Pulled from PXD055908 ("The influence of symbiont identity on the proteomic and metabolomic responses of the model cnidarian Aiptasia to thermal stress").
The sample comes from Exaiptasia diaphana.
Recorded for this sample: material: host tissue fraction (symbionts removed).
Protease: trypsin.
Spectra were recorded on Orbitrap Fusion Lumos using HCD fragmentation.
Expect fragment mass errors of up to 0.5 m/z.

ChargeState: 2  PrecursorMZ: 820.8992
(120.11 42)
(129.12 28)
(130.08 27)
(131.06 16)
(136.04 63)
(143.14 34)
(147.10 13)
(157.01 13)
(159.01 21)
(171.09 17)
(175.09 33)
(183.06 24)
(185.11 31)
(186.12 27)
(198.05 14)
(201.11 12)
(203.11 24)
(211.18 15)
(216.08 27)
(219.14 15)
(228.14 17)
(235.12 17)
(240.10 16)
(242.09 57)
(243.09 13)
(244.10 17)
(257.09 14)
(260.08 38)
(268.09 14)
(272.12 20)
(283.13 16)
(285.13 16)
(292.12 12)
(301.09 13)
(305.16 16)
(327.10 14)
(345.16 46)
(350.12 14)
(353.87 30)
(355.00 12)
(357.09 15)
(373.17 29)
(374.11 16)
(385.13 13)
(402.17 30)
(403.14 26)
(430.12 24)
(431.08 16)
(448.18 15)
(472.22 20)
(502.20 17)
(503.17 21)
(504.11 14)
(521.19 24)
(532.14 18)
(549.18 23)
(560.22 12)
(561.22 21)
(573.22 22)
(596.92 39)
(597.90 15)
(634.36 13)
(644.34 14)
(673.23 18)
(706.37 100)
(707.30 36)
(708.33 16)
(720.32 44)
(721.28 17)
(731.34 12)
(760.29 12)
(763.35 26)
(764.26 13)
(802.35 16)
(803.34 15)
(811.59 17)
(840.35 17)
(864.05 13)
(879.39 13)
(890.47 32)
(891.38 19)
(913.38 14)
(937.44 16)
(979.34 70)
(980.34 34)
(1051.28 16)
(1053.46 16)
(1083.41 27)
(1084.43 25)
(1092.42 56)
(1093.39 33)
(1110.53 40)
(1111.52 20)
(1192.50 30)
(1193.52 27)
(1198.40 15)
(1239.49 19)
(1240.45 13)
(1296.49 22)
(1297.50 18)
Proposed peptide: [Carbamidomethyl]-TGEGFLC[Carbamidomethyl]VFAVNNR
Probability: 85%
PTMs: carbamidomethylation on the N-terminus and carbamidomethylation on C7; Chemical formula: C71H109N21O22S; Theoretical neutral mass: 1639.7777 Da; Error: +3.8 ppm; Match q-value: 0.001; Species: Exaiptasia diaphana; Observed mass: 1639.784 Da; Order not shown by the fragments: C7-V8, V11-N13
Peak annotations:
m/z 120.11: F immonium
m/z 157.01: y1-H2O+
m/z 159.01: b1+
m/z 175.09: y1+
m/z 198.05: b2-H2O+
m/z 216.08: b2+
m/z 272.12: y2-NH3+
m/z 327.10: b3-H2O+
m/z 345.16: b3+
m/z 402.17: b4+
m/z 502.20: y4+
m/z 521.19: a5+
m/z 549.18: b5+
m/z 573.22: y5+
m/z 634.36: a6+
m/z 644.34: b6-H2O+
m/z 720.32: y6+
m/z 721.28: y6+ isotope
m/z 979.34: y8+
m/z 980.34: y8+ isotope
m/z 1092.42: y9+
m/z 1093.39: y9+ isotope
m/z 1239.49: y10+
m/z 1240.45: y10+ isotope
m/z 1296.49: y11+
m/z 1297.50: y11+ isotope